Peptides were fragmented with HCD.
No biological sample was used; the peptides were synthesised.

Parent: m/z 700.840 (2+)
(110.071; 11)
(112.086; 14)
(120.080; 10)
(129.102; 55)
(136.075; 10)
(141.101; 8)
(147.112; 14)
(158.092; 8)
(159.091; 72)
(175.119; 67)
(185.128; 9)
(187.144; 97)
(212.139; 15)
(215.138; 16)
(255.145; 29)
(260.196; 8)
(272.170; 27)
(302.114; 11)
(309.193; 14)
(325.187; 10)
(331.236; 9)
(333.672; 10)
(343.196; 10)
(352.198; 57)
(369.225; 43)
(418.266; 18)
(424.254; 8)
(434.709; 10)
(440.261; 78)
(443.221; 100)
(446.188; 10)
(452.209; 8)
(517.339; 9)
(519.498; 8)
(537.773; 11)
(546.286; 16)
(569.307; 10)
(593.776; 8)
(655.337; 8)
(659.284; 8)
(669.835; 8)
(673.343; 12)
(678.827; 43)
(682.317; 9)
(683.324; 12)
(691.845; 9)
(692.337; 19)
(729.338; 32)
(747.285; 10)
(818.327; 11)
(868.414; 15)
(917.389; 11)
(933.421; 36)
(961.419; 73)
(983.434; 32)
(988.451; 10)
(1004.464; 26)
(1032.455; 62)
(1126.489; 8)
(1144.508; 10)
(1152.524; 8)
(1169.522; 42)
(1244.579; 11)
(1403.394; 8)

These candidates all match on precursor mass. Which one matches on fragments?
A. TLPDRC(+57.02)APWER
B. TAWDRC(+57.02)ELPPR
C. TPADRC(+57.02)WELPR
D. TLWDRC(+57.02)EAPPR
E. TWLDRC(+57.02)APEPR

D, peptide TLWDRC(+57.02)EAPPR. For the b and y ions, the match counts are 3 for A, 4 for B, 2 for C, 11 for D and 6 for E.

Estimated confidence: firm
Annotation: y1+ = 175.119 | y2+ = 272.170 | y3+ = 369.225 | y4+ = 440.261 | y5+ = 569.307 | y6+ = 729.338 | y7++ = 443.221 | y9++ = 593.776 | b2+ = 215.138 | b7+ = 961.419 | b8+ = 1032.455 | y1-NH3+ = 158.092 | y2-NH3+ = 255.145 | y3-NH3+ = 352.198 | y7-NH3+ = 868.414 | y7-NH3++ = 434.709 | y8-NH3+ = 983.434 | y9-NH3+ = 1169.522 | a2+ = 187.144 | a7+ = 933.421 | a8+ = 1004.464 | internal-WD = 302.114 | R-NH3 immonium = 112.086 | W immonium = 159.091